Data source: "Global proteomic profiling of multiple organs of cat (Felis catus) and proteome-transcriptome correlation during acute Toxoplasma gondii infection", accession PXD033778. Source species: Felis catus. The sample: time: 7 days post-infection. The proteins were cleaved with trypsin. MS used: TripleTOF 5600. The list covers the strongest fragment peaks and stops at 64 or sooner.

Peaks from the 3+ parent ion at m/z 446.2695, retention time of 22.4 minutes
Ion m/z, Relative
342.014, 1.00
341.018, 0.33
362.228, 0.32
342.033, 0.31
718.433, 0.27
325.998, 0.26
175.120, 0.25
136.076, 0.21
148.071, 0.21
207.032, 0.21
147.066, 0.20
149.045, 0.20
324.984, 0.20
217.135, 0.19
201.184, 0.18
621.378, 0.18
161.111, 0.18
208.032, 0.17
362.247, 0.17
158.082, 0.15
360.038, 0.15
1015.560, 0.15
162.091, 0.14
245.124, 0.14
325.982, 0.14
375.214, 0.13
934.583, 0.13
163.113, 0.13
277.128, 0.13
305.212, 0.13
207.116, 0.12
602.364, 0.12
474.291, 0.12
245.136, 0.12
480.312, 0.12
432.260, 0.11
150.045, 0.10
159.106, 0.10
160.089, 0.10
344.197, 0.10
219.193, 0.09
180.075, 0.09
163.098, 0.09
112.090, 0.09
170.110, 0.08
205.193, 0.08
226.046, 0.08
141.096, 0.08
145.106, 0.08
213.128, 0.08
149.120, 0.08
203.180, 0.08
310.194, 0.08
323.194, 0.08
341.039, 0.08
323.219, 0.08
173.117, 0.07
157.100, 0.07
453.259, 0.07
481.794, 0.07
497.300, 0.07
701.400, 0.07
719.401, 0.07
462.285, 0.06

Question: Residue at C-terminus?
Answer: R, that is, arginine.

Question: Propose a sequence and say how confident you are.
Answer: (itraq8)-GTRPFVISR 99%

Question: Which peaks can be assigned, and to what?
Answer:
y6 718.433
y1 175.120
y5 621.378
y2-NH3 245.124
b3-NH3 602.364
b5(2+) 432.260
b3(2+) 310.194
b6(2+) 481.794
y6-NH3 701.400

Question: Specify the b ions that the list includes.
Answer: b3, b5 and b6.

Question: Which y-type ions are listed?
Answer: y1, y5 and y6.

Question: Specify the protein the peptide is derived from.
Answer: Lysosomal alpha-glucosidase (GAA, A0ABI7Z3L8), residues 592 to 600.